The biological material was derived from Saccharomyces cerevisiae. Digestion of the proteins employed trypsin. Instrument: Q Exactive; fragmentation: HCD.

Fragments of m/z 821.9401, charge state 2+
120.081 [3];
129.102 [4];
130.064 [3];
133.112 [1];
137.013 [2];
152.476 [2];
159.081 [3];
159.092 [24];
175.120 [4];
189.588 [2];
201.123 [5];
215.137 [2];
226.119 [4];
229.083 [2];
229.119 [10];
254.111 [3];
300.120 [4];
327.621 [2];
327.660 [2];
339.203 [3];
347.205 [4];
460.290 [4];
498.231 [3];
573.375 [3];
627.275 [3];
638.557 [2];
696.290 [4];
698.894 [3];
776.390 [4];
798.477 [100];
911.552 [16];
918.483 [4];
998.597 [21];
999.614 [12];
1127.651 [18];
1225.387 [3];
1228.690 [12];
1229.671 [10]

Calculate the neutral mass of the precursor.
Result 1641.866 Da; calc: (m/z − 1.00728) × 2.

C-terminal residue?
That is arginine (R).

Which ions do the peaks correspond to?
159.092 = Imm-W, 175.120 = y1, 201.123 = a2, 226.119 = int(PQ), 229.119 = b2, 339.203 = int(IPQ), 347.205 = y3, 460.290 = y4, 498.231 = b4-H2O, 573.375 = y5, 627.275 = b5-H2O, 698.894 = y12-H2O²⁺, 798.477 = y7, 998.597 = y9, 1127.651 = y10, 1228.690 = y11

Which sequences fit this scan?
VEWTESIPQIIATR, probability 99%

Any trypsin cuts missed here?
Count: 0.